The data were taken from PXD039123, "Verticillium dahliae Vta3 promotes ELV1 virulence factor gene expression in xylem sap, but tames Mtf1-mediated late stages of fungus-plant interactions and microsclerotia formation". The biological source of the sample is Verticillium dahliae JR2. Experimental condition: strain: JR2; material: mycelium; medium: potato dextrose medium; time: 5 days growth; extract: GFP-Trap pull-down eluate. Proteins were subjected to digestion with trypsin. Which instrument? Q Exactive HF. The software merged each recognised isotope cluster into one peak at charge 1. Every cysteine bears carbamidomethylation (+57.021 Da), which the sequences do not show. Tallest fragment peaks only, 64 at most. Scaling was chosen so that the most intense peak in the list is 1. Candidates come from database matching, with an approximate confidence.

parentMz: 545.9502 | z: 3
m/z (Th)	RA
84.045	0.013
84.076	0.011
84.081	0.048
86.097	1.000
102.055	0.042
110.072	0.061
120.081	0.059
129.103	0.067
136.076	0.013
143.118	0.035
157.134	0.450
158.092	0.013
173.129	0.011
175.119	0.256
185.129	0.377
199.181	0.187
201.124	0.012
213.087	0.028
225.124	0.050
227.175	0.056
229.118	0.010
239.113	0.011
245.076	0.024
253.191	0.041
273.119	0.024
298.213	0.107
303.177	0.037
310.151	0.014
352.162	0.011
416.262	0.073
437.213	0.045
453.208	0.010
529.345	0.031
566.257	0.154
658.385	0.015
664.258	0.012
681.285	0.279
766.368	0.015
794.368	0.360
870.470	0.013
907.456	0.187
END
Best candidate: (+42.01)-SLATHVDPDEIIQR, probability 0.90
Modified residues: acetylation on the N-terminus
Chemical formula: C70H114N20O25
Precursor error: +1.4 ppm
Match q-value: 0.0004
Assigned peaks: 86.097 [immonium L/I] | 175.119 [y1] | 416.262 [y3] | 110.072 [immonium H] | 225.124 [b2-H2O] | 102.055 [a1] | 303.177 [y2] | 529.345 [y4] | 658.385 [y5] | 766.368 [b7] | 310.151 [int(ATH)] | 84.045 [immonium E-H2O] | 158.092 [y1-NH3] | 870.470 [y7] | 352.162 [int(HVD)] | 453.208 [int(THVD)]